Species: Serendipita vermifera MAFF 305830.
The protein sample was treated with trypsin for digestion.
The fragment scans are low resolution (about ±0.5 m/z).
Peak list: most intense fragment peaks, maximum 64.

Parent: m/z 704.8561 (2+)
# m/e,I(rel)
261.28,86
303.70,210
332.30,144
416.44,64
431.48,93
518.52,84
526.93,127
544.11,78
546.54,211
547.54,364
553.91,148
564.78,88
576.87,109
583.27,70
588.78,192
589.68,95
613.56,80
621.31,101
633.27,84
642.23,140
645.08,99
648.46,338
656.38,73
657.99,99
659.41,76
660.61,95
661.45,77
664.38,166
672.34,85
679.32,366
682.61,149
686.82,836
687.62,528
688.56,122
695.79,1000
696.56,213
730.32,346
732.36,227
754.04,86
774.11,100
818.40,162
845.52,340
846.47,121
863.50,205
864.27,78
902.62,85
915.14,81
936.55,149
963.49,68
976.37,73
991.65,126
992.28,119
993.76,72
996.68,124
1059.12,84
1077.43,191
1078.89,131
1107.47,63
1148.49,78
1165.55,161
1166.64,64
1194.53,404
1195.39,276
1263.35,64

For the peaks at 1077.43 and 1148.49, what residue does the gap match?
A residue mass of 71.04, that of alanine (A), matches the observed gap of 71.06.

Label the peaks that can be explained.
695.79 precursor-18(2+), 1194.53 y11, 679.32 b6, 730.32 y7, 845.52 y8, 648.46 y12(2+), 1195.39 y11+i, 732.36 b7-18, 546.54 y5, 863.50 b8, 1077.43 b10, 332.30 y3, 846.47 y8+i, 431.48 y4, 261.28 y2, 1148.49 b11, 659.41 y6, 1107.47 y10

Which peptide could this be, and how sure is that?
- LTSDFDALDVANK (secure)

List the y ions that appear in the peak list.
y2, y3, y4, y5, y6, y7, y8, y10, y11 and y12.

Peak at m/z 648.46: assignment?
m/z 648.46: y12(2+), the last 12 residues (TSDFDALDVANK), charge 2+.